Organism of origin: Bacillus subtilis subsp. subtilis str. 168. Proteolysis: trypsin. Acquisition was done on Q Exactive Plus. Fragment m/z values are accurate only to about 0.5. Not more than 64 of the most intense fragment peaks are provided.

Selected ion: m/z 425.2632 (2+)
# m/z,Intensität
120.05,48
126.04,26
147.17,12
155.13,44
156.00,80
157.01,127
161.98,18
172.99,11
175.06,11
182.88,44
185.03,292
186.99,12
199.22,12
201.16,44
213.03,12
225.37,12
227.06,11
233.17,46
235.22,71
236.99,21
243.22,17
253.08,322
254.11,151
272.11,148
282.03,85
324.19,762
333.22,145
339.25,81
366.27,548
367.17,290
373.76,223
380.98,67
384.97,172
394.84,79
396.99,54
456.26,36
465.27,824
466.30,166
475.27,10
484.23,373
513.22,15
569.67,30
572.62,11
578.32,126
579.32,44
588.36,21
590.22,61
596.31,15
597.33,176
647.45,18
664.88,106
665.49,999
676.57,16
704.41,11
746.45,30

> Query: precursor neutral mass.
First m/z − 1.00728, then × 2: 848.512 Da.

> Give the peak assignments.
{"156.00": "y1", "157.01": "a2", "185.03": "b2", "233.17": "y4++", "235.22": "y2-H2O", "253.08": "y2", "272.11": "b3", "324.19": "y6-H2O++", "333.22": "y6++", "366.27": "y3", "456.26": "a5", "465.27": "y4", "484.23": "b5", "578.32": "y5", "597.33": "b6", "665.49": "y6"}

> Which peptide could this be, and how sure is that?
ALSLVLPH, 0.99

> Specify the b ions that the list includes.
b2, b3, b5 and b6.

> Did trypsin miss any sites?
None present.